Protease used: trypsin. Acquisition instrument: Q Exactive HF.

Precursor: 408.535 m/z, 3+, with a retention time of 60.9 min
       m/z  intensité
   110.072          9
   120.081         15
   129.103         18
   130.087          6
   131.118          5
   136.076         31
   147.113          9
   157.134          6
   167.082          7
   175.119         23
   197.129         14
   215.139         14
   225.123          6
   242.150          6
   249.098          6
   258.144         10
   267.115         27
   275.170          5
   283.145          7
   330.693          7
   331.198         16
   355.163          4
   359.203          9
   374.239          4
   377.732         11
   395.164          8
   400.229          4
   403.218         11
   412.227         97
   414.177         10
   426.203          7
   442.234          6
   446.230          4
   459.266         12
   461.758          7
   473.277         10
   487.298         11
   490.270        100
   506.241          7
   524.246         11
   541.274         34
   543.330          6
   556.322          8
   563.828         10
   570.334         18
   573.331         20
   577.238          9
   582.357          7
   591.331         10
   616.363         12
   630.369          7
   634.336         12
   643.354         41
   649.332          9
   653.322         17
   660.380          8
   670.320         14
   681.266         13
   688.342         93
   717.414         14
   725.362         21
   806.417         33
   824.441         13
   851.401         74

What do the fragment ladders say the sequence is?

The precursor m/z of 408.535 at charge 3+ translates to a neutral mass of 1222.583 Da.

y series | from C-terminus | start H2O + H+ (19.018):
y1 147.113: +128.095 = K
y2 275.170: +128.057 = Q
y3 412.227: +137.057 = H
y4 541.274: +129.047 = E
y5 688.342: +147.068 = F
y6 851.401: +163.059 = Y
How far from the last y ion to MH+? 372.19 = a gap (residues unknown)

Sequence with mass gaps: <gap 372.19>YFEHQK.

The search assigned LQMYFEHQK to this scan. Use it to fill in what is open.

372.19 = LQM (calculated 372.183)
The whole peptide comes to 1222.580 Da, against 1222.583 measured.

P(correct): 99%
Peak annotations:
412.227 → y3
688.342 → y5
851.401 → y6
541.274 → y4
136.076 → immonium Y
129.103 → y1-H2O
120.081 → immonium F
670.320 → y5-H2O
524.246 → y4-NH3
414.177 → int FEH
258.144 → y2-NH3
110.072 → immonium H
147.113 → y1
577.238 → int YFEH
395.164 → int EHQ
426.203 → y6++
242.150 → b2
225.123 → b2-NH3
130.087 → y1-NH3
275.170 → y2